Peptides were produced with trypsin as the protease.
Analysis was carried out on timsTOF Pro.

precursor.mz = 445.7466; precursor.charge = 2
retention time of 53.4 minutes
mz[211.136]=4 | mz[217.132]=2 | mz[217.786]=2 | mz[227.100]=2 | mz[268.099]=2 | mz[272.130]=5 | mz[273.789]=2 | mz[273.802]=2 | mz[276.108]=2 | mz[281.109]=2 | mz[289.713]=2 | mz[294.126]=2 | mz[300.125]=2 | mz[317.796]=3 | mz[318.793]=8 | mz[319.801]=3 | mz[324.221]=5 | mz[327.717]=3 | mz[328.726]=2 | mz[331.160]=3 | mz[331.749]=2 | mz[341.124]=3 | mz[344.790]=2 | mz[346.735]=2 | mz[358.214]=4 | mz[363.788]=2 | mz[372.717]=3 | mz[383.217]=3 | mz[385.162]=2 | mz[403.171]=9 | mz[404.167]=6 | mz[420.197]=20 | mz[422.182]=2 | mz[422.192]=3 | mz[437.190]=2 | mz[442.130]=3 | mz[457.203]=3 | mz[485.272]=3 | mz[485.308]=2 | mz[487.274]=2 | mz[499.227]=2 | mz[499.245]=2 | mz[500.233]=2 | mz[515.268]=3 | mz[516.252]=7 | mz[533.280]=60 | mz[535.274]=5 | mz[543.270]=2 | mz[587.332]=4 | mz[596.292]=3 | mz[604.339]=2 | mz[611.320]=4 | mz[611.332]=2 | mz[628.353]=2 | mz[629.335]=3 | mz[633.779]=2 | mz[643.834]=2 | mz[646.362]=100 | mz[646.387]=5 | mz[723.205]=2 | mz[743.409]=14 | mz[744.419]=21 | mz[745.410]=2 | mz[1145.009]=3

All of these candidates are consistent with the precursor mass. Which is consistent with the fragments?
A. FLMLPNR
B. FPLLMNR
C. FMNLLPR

The answer is FPLLMNR, option B. The b and y ion matches total 1 for A, 4 for B and 1 for C.

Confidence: 0.99
Peak labels: y3 = 420.197, y4 = 533.280, y5 = 646.362, y6 = 743.409, y2-NH3 = 272.130, y3-NH3 = 403.171, y4-H2O = 515.268, y4-NH3 = 516.252, y5-NH3 = 629.335, a2 = 217.132, internal LLM = 358.214